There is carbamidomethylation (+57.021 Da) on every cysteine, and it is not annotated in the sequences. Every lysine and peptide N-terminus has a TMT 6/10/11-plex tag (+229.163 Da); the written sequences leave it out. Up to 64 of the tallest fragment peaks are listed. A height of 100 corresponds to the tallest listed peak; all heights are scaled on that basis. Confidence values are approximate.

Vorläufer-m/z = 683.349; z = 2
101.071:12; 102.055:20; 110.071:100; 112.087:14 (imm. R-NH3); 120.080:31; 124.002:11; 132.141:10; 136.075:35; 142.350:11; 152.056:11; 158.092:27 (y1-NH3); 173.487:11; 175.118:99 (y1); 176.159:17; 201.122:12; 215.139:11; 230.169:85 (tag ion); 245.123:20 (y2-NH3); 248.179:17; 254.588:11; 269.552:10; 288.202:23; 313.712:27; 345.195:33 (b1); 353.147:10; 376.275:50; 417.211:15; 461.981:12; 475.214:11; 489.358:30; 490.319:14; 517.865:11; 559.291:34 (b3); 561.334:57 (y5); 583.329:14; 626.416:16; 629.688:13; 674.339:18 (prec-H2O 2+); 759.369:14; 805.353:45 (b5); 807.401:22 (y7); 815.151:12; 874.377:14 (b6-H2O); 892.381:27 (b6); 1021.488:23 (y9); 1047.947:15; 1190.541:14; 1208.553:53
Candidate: DVDMDSLVSR, 0.98
Modifications: only the fixed ones | Molecular formula: C53[13C]4H97N14[15N]O21S | Calculated monoisotopic mass: 1364.6809 Da | Protein match: SHSP domain-containing protein (NEMVEDRAFT_v1g129113, A7SRS2)

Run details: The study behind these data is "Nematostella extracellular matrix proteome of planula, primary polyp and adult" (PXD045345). The sample was obtained from Nematostella vectensis. The digest was prepared with trypsin. Instrument used: Q Exactive.